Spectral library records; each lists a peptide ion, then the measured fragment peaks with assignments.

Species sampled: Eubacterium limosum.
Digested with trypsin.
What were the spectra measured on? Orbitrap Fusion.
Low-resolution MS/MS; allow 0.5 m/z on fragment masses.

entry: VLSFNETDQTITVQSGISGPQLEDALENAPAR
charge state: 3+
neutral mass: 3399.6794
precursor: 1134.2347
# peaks
343.20:728 (y(3))
414.30:619 (y(4))
528.35:842 (y(5))
657.30:2090 (y(6))
712.44:880 (y(13)^2)
741.22:2157
784.50:4160 (y(15)^2)
810.56:992
812.99:705
841.38:767 (y(8))
869.57:754 (y(17)^2)
906.36:1772 (b(8))
913.20:2981 (y(18)^2)
913.94:619
918.36:598
952.44:644
956.51:859 (y(9))
968.50:1605
969.36:780
977.00:8389 (y(19)^2)
977.81:2739
987.62:979
1019.31:550
1026.74:927 (y(20)^2)
1027.77:831
1032.25:600
1034.62:561
1061.88:651
1064.46:578
1065.49:738
1068.60:1826
1077.21:10000 (y(21)^2)
1078.08:2891
1079.05:848
1085.68:1152
1086.60:632
1087.99:681
1092.80:579
1099.16:998
1108.17:866
1110.76:726
1122.92:1044
1167.82:592
1184.45:878 (y(23)^2)
1202.73:808
1212.58:909
1230.51:2318 (b(11)-H2O)
1231.53:1409
1232.57:1311
1248.55:3682 (b(11))
1249.50:2512 (b(11) 13C)
1250.51:1102
1296.64:1016 (y(25)-H2O^2)
1302.43:814
1304.44:626
1331.77:1431
1332.59:662
1343.78:1340
1345.54:552
1349.65:676 (b(12))
1355.76:698
1372.66:801 (b(26)^2)
1412.51:594
1421.76:947
1423.66:1835 (y(13))
1424.60:1071 (y(13) 13C)
1425.63:1262
1428.07:859
1430.63:1880 (b(13)-H2O)
1431.63:1003
1432.63:1254
1437.31:630 (b(27)^2)
1448.60:3772 (b(13))
1449.66:2433 (b(13) 13C)
1450.70:1032
1459.66:2549
1460.53:798
1480.87:1483
1481.72:1605
1482.56:971
1521.53:876
1529.90:5737 (b(29)^2)
1530.75:1748
1531.60:732
1539.52:817
1561.60:837
1567.79:1848 (y(15))
1568.74:1051 (y(15) 13C)
1576.77:1028 (b(14))
1577.74:654 (b(14) 13C)
1592.23:582
1615.16:598
1622.71:836
1663.78:579 (b(15))
1735.59:657
1810.69:561
1833.78:1726 (b(17))
1834.76:1451 (b(17) 13C)
1920.86:1682 (b(18))
1922.88:706
P(correct): 0.99